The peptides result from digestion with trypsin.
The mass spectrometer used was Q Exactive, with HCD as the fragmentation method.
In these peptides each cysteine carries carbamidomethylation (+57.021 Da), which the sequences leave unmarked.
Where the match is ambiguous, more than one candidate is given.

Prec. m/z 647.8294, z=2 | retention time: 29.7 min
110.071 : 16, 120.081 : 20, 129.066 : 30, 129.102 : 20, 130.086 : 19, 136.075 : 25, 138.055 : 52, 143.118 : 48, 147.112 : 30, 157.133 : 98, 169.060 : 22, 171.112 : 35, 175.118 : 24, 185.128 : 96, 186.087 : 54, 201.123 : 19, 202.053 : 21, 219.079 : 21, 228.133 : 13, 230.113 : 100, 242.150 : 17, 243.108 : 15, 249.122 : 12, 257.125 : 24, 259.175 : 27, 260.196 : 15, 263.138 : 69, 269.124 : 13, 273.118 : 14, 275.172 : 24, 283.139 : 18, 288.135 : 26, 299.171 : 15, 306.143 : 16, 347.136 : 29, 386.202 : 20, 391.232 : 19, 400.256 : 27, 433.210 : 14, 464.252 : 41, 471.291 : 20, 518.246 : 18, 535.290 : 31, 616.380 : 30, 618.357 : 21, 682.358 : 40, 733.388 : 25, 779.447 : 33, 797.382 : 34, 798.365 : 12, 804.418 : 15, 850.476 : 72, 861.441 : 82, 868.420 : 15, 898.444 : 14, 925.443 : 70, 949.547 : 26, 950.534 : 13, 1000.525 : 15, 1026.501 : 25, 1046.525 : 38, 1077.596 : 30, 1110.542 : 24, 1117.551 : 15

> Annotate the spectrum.
F immonium 120.08, y(1)-H2O 129.10, y(1)-NH3 130.09, y(1) 147.11, a(2) 157.13, b(2) 185.13, b(3) 242.15, internal GQG 243.11, internal AGQ 257.13, y(2) 260.20, y(4)-CH4SO 400.26, y(4) 464.25, y(5)-CH4SO 471.29, y(10)-H2O++ 518.25, y(5) 535.29, y(6)-CH4SO 618.36, y(6) 682.36, y(7)-CH4SO 733.39, y(7) 797.38, y(8)-CH4SO 804.42, y(9)-CH4SO 861.44, y(8) 868.42, y(9) 925.44, y(11)-CH4SO 1046.53

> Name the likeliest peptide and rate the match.
IAGQGADFAGM(+15.99)LK - confident, 99%